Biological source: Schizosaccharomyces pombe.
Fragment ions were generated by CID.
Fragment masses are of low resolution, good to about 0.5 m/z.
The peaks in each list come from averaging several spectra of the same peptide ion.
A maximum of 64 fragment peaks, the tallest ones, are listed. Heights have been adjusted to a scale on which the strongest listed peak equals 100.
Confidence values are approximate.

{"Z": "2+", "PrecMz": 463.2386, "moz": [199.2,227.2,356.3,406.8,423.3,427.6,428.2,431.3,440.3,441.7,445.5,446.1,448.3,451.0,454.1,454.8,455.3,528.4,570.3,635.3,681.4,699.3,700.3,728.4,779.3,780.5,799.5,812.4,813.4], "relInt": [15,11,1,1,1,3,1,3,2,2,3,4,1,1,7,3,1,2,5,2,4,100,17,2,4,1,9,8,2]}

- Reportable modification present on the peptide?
  Yes. To report: oxidation on M4.

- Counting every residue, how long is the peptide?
  7 amino acid residues.

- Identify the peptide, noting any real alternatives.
  IIEM(+15.99)FEK (99%)

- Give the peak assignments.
  199.2 -> a2; 227.2 -> b2; 570.3 -> y4; 681.4 -> y5-H2O; 699.3 -> y5; 700.3 -> y5 isotope; 779.3 -> b6; 812.4 -> y6; 813.4 -> y6 isotope